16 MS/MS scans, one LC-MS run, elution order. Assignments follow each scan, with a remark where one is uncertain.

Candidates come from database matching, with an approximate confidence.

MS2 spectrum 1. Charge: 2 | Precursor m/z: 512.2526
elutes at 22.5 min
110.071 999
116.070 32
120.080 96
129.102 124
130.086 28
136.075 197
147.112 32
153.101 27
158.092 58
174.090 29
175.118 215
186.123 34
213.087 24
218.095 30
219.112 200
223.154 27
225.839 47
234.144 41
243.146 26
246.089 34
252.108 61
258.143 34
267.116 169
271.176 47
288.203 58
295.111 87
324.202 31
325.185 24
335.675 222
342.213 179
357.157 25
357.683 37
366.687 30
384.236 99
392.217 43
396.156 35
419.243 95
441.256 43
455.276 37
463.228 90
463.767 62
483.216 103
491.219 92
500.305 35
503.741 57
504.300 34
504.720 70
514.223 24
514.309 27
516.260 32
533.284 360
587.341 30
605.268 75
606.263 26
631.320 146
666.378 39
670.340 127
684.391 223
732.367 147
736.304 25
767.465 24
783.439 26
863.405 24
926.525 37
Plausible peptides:
1. (pyro)-EELHNMLR - 75%
Ions assigned: imm. H 110.071; y1-NH3 158.092; y1 175.118; a2 213.087; internal NM-CO 218.095; internal NM 246.089; internal HN 252.108; y2-NH3 271.176; y2 288.203; y5(2+) 335.675; y6(2+) 392.217; y3 419.243; a4 463.228; b4 491.219; precursor-NH3(2+) 503.741; y4-NH3 516.260; y4 533.284; b5 605.268; y5 670.340; b6 736.304; y6 783.439

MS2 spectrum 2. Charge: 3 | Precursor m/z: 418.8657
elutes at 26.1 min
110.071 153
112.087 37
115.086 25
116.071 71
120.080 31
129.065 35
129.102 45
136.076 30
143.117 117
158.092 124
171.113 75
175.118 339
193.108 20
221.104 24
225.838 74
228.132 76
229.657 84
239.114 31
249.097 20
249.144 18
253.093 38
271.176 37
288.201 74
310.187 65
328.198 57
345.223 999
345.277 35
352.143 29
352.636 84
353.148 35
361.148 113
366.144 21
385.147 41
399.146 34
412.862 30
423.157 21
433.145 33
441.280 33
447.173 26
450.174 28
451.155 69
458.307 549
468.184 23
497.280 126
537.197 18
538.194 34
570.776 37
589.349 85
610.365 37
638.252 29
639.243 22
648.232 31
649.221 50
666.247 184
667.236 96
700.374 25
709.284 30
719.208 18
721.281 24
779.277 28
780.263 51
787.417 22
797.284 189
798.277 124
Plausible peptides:
1. NTHDSE(-h2o)MLGLR - 50%
2. NTHDS(-h2o)EMLGLR - 25%
3. NTHD(-h2o)SEMLGLR - 5%
4. NT(-h2o)HDSEMLGLR - 5%
Ions assigned (best match): imm. H 110.071; imm. R-NH3 112.087; internal LG-CO 143.117; y1-NH3 158.092; internal LG 171.113; y1 175.118; internal TH-H2O 221.104; y4(2+) 229.657; internal TH 239.114; internal HD 253.093; y2-NH3 271.176; y2 288.201; y3-NH3 328.198; y3 345.223; b7(2+) 399.146; precursor-H2O(3+) 412.862; y4-NH3 441.280; b8-NH3(2+) 447.173; b4-H2O 450.174; b4-NH3 451.155; y4 458.307; b4 468.184; y10(2+) 570.776; y5 589.349; a6 638.252; b6-H2O 648.232; b6-NH3 649.221; b6 666.247; y6 700.374; b7-H2O 779.277; b7-NH3 780.263; y7 787.417; b7 797.284

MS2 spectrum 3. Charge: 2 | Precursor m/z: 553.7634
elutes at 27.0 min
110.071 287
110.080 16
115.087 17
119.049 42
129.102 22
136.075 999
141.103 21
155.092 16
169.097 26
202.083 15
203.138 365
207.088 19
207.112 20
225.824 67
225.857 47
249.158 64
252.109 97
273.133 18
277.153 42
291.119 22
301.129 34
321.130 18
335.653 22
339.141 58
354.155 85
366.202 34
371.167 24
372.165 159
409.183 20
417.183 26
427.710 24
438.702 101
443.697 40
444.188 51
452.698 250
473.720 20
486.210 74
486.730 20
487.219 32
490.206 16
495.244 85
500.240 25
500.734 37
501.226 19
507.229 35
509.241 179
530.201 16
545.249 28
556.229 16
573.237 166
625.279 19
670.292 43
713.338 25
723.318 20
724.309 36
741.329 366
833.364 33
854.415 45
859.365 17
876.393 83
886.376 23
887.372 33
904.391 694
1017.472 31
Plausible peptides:
1. AYHNSPAYLA - 99%
Ions assigned: imm. H 110.071; imm. Y 136.075; internal PA-CO 141.103; internal PA 169.097; internal NS 202.083; y2 203.138; a2 207.112; internal YL-CO 249.158; internal HN 252.109; internal YH-CO 273.133; internal YL 277.153; internal YH 301.129; internal HNS-H2O 321.130; b6(2+) 335.653; internal HNS 339.141; b3-H2O 354.155; y3 366.202; b7(2+) 371.167; b3 372.165; y8-H2O(2+) 427.710; b8-H2O(2+) 443.697; b8-NH3(2+) 444.188; b8(2+) 452.698; b4 486.210; b9-H2O(2+) 500.240; b9(2+) 509.241; precursor-NH3(2+) 545.249; b5 573.237; b6 670.292; a7 713.338; b7-H2O 723.318; b7-NH3 724.309; b7 741.329; y8-H2O 854.415; a8 876.393; b8-H2O 886.376; b8-NH3 887.372; b8 904.391; b9 1017.472

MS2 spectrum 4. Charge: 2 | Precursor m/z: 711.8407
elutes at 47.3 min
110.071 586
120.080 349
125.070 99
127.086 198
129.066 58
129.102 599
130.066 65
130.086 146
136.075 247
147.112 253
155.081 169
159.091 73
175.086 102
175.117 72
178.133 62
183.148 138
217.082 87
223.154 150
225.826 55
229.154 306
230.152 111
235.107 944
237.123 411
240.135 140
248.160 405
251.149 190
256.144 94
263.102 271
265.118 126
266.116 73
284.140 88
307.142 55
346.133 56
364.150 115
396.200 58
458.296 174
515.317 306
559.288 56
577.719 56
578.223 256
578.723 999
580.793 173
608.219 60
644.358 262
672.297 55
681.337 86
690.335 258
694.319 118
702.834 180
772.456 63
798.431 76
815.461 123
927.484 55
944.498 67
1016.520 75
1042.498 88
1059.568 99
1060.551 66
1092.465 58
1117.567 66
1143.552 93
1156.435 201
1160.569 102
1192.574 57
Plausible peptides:
1. DFTDEK(carb)EGPITK - 90%
Ions assigned: imm. F 120.080; y1-H2O 129.102; y1-NH3 130.086; y1 147.112; y2-H2O 230.152; a2 235.107; y2 248.160; b2 263.102; b3 364.150; y4 458.296; y5 515.317; y10(2+) 580.793; b5 608.219; y6 644.358; precursor-H2O(2+) 702.834; y7-NH3 798.431; y7 815.461; y8-NH3 927.484; y8 944.498; y9-NH3 1042.498; y10-NH3 1143.552; y10 1160.569

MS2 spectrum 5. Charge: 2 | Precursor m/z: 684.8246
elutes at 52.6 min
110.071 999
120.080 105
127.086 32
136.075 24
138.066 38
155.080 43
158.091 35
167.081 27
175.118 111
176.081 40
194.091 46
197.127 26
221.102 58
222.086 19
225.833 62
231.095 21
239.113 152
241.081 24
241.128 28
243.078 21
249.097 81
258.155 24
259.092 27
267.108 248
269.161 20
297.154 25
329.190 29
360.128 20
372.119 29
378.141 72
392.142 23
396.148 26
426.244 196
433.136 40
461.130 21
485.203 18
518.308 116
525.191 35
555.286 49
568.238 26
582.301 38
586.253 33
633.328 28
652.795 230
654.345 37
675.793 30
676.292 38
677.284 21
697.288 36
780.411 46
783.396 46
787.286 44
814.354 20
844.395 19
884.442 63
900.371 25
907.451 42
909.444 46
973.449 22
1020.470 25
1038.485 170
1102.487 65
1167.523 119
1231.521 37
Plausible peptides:
1. (pyro)-EMEITEVEPPGR - 75%
Ions assigned: y1-NH3 158.091; y1 175.118; b2 243.078; y3 329.190; b3 372.119; y4 426.244; b4 485.203; y5 555.286; b5-H2O 568.238; b5 586.253; y6 654.345; b6-H2O 697.288; y7 783.396; b7 814.354; y8 884.442

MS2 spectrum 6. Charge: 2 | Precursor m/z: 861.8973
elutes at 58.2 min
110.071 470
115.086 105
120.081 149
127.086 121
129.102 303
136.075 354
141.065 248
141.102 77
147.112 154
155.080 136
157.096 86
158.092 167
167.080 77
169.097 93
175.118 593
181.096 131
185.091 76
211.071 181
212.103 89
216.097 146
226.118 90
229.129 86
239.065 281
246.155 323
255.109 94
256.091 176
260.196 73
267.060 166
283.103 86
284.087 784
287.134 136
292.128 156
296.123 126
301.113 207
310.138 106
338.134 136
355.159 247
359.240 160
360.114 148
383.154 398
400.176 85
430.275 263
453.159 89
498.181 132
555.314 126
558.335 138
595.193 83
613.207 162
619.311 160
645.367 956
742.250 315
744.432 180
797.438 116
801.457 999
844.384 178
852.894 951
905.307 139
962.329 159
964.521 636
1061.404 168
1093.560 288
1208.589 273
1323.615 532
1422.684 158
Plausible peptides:
1. QD(cam)VDDEYGVSQALAR - 70%
Ions assigned: internal GV-CO 129.102; imm. Y 136.075; internal GV 157.096; y1-NH3 158.092; y1 175.118; internal SQ 216.097; y2-NH3 229.129; y2 246.155; b2-H2O 283.103; b2-NH3 284.087; internal SQA 287.134; b2 301.113; y3 359.240; b3-NH3 383.154; y4 430.275; b4-NH3 498.181; y5 558.335; b5-NH3 613.207; y6 645.367; b6-NH3 742.250; y7 744.432; y8 801.457; precursor-H2O(2+) 852.894; b7-NH3 905.307; b8-NH3 962.329; y9 964.521; b9-NH3 1061.404; y10 1093.560; y11 1208.589; y12 1323.615; y13 1422.684

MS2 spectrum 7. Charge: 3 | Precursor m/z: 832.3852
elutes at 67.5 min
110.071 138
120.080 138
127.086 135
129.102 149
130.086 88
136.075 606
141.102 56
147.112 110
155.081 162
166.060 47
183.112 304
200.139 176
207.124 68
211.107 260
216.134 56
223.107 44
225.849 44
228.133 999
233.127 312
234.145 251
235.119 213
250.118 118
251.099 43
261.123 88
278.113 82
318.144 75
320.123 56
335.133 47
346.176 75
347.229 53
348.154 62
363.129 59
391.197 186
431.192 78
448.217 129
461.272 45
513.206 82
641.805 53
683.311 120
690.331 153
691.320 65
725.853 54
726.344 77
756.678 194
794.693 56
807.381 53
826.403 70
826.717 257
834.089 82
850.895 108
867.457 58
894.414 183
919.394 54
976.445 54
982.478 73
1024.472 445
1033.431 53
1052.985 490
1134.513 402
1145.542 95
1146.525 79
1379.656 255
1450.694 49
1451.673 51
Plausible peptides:
1. LNYGPYSSYAPHYDSTFANISK - 99%
Ions assigned: imm. H 110.071; imm. F 120.080; internal GP-CO 127.086; y1-H2O 129.102; y1-NH3 130.086; imm. Y 136.075; y1 147.112; internal GP 155.081; a2 200.139; internal PH-CO 207.124; b2-NH3 211.107; y2-H2O 216.134; b2 228.133; internal PY-CO 233.127; y2 234.145; internal PH 235.119; internal NY-CO 250.118; internal PY 261.123; internal NY 278.113; internal YGP 318.144; internal NYG 335.133; y3 347.229; internal PYS 348.154; b3 391.197; b4-NH3 431.192; b4 448.217; y4 461.272; internal PHYD 513.206; y11(2+) 641.805; y12(2+) 690.331; y13(2+) 725.853; y20(3+) 756.678; y21(3+) 794.693; y14(2+) 807.381; precursor-NH3(3+) 826.717; y15(2+) 850.895; y8 867.457; y16(2+) 894.414; y9 982.478; y18(2+) 1024.472; y19(2+) 1052.985; y20(2+) 1134.513; y10 1145.542; y12 1379.656; y13 1450.694

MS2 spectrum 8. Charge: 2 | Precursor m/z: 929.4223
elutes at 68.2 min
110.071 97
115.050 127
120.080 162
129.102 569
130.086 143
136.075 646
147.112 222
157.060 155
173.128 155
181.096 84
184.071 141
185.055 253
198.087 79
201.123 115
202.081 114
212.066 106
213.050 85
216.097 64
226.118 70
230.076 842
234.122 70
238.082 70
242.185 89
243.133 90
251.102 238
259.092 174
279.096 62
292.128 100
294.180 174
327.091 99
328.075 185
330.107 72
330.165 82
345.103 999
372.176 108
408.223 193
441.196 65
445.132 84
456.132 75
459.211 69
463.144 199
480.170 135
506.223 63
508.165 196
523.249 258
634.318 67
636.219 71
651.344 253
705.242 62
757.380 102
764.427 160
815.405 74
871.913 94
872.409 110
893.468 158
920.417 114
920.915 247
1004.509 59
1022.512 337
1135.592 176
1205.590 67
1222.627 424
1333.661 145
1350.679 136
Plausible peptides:
1. N(deam)NDYQSIEELKDNFK - 55%
2. NN(deam)DYQSIEELKDNFK - 45%
Ions assigned (best match): imm. F 120.080; y1-H2O 129.102; y1-NH3 130.086; imm. Y 136.075; y1 147.112; internal SI-CO 173.128; internal QS-H2O 198.087; internal SI 201.123; a2 202.081; b2-H2O 212.066; b2-NH3 213.050; internal QS 216.097; b2 230.076; internal LK 242.185; internal IE 243.133; internal DY-CO 251.102; internal EE 259.092; internal DY 279.096; internal YQ 292.128; y2 294.180; b3-H2O 327.091; b3-NH3 328.075; internal SIE 330.165; b3 345.103; internal IEE 372.176; y3 408.223; a4 480.170; y4-NH3 506.223; b4 508.165; y4 523.249; y5-NH3 634.318; b5 636.219; y5 651.344; b6-H2O 705.242; y12(2+) 757.380; y6 764.427; y14(2+) 871.913; y14(2+) isotope 872.409; y7 893.468; precursor-H2O(2+) 920.417; precursor-NH3(2+) 920.915; y8-H2O 1004.509; y8 1022.512; y9 1135.592; y10-NH3 1205.590; y10 1222.627; y11-NH3 1333.661; y11 1350.679

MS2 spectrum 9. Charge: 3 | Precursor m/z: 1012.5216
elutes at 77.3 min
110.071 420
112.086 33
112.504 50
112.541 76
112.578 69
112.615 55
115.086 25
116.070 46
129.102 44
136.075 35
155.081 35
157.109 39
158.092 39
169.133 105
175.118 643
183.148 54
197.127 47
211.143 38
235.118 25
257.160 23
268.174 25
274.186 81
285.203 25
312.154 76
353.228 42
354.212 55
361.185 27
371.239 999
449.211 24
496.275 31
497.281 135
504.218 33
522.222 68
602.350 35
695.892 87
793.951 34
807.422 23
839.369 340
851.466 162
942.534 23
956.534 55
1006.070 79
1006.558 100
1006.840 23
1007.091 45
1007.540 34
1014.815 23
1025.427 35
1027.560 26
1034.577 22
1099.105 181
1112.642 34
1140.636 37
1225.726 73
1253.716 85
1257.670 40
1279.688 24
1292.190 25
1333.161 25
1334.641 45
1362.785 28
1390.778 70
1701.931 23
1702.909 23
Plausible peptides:
1. RKPDGTTTLGLLHPVDPIVGEPGYC(triox)PVR - 90%
Ions assigned: imm. H 110.071; imm. R-NH3 112.086; imm. Y 136.075; internal PG 155.081; y1-H2O 157.109; y1-NH3 158.092; internal PV-CO 169.133; y1 175.118; internal PI-CO 183.148; internal PV 197.127; internal PI 211.143; internal HP 235.118; y2-NH3 257.160; b2-NH3 268.174; y2 274.186; b2 285.203; internal PVD 312.154; y3-H2O 353.228; y3-NH3 354.212; y3 371.239; internal HPVD 449.211; internal PIVGE 496.275; b4 497.281; y9-H2O(2+) 504.218; b13(2+) 695.892; b15(2+) 793.951; y7 839.369; b16(2+) 851.466; b18(2+) 956.534; b19(2+) 1006.070; precursor-NH3(3+) 1006.840; y9 1025.427; b10 1027.560; b20(2+) 1034.577; b21(2+) 1099.105; a11 1112.642; b11 1140.636; a12 1225.726; b12 1253.716; b24(2+) 1257.670; b25(2+) 1333.161; y12 1334.641; a13 1362.785; b13 1390.778; b16 1701.931

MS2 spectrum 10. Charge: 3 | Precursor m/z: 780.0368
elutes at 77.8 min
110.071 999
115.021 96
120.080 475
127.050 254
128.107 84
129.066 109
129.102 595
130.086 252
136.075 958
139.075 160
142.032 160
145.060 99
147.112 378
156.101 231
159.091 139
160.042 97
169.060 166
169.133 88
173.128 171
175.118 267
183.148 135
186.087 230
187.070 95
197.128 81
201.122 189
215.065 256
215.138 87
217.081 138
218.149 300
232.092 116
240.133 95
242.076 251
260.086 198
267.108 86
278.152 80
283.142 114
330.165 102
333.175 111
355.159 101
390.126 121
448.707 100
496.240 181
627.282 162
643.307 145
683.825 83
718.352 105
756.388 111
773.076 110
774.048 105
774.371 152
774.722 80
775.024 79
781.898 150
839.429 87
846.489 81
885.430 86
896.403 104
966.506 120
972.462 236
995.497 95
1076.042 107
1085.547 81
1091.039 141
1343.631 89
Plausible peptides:
1. (cam)-DSIEKEHVEEISELFYDAK - 65%
2. D(cam)SIEKEHVEEISELFYDAK - 10%
Ions assigned (best match): imm. H 110.071; imm. F 120.080; y1-H2O 129.102; y1-NH3 130.086; imm. Y 136.075; a1 145.060; y1 147.112; internal DA 187.070; y2-NH3 201.122; internal SE 217.081; y2 218.149; a2 232.092; b2-H2O 242.076; b2 260.086; internal EH 267.108; internal SIE 330.165; y3 333.175; b3-H2O 355.159; b7(2+) 448.707; y4 496.240; b10(2+) 627.282; y5 643.307; b11(2+) 683.825; y6 756.388; y7 885.430; b7 896.403; y8 972.462; y9 1085.547; y11 1343.631

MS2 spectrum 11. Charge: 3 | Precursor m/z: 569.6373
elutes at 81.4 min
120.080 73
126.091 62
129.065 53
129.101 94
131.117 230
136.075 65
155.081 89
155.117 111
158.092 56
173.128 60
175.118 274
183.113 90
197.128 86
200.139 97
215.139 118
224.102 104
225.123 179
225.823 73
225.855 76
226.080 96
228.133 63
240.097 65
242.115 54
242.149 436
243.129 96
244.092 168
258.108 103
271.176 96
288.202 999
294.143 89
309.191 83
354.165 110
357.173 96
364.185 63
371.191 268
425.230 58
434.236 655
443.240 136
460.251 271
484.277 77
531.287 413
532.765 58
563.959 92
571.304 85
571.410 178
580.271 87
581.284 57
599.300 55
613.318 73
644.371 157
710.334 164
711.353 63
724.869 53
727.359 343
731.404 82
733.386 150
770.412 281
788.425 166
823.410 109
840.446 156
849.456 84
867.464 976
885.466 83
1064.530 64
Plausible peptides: none found

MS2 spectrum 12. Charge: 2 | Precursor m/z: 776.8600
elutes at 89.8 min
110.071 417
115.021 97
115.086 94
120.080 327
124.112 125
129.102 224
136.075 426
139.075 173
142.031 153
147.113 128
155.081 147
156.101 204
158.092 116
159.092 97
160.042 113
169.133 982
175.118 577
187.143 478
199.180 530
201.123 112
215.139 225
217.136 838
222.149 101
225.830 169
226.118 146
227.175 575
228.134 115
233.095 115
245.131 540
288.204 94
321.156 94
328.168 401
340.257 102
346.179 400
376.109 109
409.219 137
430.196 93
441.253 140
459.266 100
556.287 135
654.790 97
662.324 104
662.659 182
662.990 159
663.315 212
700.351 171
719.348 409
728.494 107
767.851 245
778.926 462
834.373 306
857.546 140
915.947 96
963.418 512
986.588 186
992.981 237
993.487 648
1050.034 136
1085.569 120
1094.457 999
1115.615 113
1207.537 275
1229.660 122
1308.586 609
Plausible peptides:
1. LMTIMEDYFAYR - 99%
Ions assigned: imm. F 120.080; imm. Y 136.075; y1-NH3 158.092; y1 175.118; internal TI-CO 187.143; internal TI 215.139; a2 217.136; internal MT 233.095; b2 245.131; y2-NH3 321.156; b3-H2O 328.168; b3 346.179; y3 409.219; b4-H2O 441.253; b4 459.266; y4 556.287; y10(2+) 654.790; b6 719.348; precursor-H2O(2+) 767.851; b7 834.373; y7 963.418; y8 1094.457; y9 1207.537; y10 1308.586

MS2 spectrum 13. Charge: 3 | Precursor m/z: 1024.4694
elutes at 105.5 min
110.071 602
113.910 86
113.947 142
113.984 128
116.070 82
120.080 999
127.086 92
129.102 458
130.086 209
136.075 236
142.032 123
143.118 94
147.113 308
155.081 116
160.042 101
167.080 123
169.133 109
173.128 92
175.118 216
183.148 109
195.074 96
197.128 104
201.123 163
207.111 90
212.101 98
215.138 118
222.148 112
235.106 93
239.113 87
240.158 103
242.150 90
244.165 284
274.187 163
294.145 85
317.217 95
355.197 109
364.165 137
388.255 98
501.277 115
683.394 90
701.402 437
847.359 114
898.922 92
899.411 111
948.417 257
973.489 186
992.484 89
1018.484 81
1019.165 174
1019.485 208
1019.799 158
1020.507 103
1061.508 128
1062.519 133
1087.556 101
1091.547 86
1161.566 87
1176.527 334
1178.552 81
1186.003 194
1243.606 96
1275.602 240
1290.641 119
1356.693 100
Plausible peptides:
1. KAMGISIPS(ph)PVMENNFVDLTEDTEEPK - 85%
Ions assigned: imm. F 120.080; y1-H2O 129.102; y1-NH3 130.086; y1 147.113; internal PV-CO 169.133; internal IS-CO 173.128; internal PV 197.128; internal IS 201.123; internal LT 215.138; y2 244.165; y3-H2O 355.197; b5 501.277; b7-H2O 683.394; b7 701.402; y7 847.359; b16(2+) 898.922; y8 948.417; precursor-H2O(3+) 1018.484; y9 1061.508; b10 1062.519; b11 1161.566; y10 1176.527; y20(2+) 1186.003; y11 1275.602

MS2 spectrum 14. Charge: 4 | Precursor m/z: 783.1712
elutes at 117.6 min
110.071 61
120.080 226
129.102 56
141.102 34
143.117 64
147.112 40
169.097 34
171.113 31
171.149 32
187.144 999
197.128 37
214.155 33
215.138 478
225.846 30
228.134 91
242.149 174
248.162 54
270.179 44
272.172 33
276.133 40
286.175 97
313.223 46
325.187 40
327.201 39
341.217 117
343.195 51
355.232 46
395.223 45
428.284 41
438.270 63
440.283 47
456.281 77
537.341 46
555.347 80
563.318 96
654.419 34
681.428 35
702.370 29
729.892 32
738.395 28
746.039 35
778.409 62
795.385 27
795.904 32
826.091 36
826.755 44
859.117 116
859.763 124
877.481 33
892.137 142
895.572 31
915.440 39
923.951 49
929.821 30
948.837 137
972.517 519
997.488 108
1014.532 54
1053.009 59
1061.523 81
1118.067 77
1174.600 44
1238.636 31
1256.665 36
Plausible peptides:
1. TLAGLVVQLLQFQEDAFGK(cam)HVTNPAFTK - 70%
Ions assigned: imm. H 110.071; imm. F 120.080; y1-H2O 129.102; internal PA-CO 141.102; internal GL-CO 143.117; y1 147.112; internal PA 169.097; internal GL 171.113; a2 187.144; b2-H2O 197.128; internal QL-CO 214.155; b2 215.138; internal VQ 228.134; internal QL 242.149; y2 248.162; internal GLV 270.179; internal QF 276.133; b3 286.175; b4-H2O 325.187; internal VVQ 327.201; internal VQL 341.217; b4 343.195; internal QLL 355.232; y3 395.223; a5 428.284; b5-H2O 438.270; internal LVVQ 440.283; b5 456.281; b6-H2O 537.341; b6 555.347; y5 563.318; b7 654.419; y12(2+) 702.370; y7 778.409; y21(3+) 826.091; y22(3+) 859.117; y8 877.481; y23(3+) 892.137; b9 895.572; y16-NH3(2+) 915.440; y16(2+) 923.951; y24(3+) 929.821; y25(3+) 948.837; y26(3+) 972.517; y17(2+) 997.488; y9 1014.532; y18-NH3(2+) 1053.009; y18(2+) 1061.523; y19(2+) 1118.067; y20(2+) 1174.600; y21(2+) 1238.636; y11 1256.665

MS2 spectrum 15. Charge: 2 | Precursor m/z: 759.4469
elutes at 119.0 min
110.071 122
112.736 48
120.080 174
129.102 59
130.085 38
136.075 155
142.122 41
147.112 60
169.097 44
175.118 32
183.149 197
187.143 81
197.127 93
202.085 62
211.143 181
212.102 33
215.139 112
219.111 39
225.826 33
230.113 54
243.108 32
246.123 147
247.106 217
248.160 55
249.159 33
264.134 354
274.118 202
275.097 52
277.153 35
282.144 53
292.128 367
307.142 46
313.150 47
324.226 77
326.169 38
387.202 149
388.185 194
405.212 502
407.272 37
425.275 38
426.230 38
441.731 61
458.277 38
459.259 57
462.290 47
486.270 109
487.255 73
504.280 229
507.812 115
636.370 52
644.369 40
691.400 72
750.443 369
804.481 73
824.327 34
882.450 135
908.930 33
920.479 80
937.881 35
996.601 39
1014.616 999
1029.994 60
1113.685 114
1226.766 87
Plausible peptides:
1. QYLVPILTQTLTK - 99%
Ions assigned: y1-H2O 129.102; y1-NH3 130.085; imm. Y 136.075; y1 147.112; internal PI-CO 183.149; internal LT-CO 187.143; internal VP 197.127; internal PI 211.143; internal TQ-H2O 212.102; internal LT 215.139; internal TQ 230.113; y2 248.160; internal YL-CO 249.159; a2 264.134; b2-H2O 274.118; internal YL 277.153; b2 292.128; internal PIL 324.226; b3-H2O 387.202; b3-NH3 388.185; b3 405.212; internal PILT 425.275; y4 462.290; b4-H2O 486.270; b4-NH3 487.255; b4 504.280; y9(2+) 507.812; y6 691.400; precursor-H2O(2+) 750.443; y7 804.481; y9-H2O 996.601; y9 1014.616; y10 1113.685; y11 1226.766

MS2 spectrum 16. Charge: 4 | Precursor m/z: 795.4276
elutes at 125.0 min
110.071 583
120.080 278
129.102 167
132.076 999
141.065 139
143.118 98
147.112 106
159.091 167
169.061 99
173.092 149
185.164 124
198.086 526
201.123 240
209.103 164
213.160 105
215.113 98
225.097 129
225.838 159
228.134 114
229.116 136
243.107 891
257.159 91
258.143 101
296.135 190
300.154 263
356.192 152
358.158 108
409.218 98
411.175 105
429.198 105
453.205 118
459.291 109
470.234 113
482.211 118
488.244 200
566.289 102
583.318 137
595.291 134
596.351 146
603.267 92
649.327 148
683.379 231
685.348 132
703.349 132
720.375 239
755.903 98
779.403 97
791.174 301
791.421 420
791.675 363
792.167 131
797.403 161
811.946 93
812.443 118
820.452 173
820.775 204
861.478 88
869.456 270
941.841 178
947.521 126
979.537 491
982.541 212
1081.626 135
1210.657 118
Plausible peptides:
1. (cam)-GQLNIHPGPGGSLTAVLADIEVIWSHAIQK - 65%
Ions assigned: imm. H 110.071; y1-H2O 129.102; y1 147.112; imm. W 159.091; internal TA 173.092; internal VL-CO 185.164; internal SL 201.123; internal HA 209.103; internal VL 213.160; a2 215.113; b2-H2O 225.097; internal LN 228.134; internal DI 229.116; b2 243.107; y2-H2O 257.159; y2-NH3 258.143; internal SHA 296.135; internal LAD 300.154; b3 356.192; internal DIE 358.158; b7(2+) 409.218; internal WSH 411.175; internal ADIE 429.198; b4-NH3 453.205; y4 459.291; b4 470.234; internal WSHA 482.211; b5-NH3 566.289; b5 583.318; y5 596.351; y6 683.379; b14-NH3(2+) 685.348; b6-NH3 703.349; b6 720.375; precursor-NH3(4+) 791.174; precursor-NH3(4+) isotope 791.421; precursor-NH3(4+) 2nd isotope 791.675; y14(2+) 811.946; y14(2+) isotope 812.443; y24(3+) 820.452; y15(2+) 861.478; y7 869.456; y27(3+) 941.841; y17(2+) 947.521; y28(3+) 979.537; y8 982.541; y9 1081.626; y10 1210.657

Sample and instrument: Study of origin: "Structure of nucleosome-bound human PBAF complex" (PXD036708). organism=Homo sapiens. The digestion used trypsin. The measurements used Q Exactive as the mass spectrometer and HCD for fragmentation.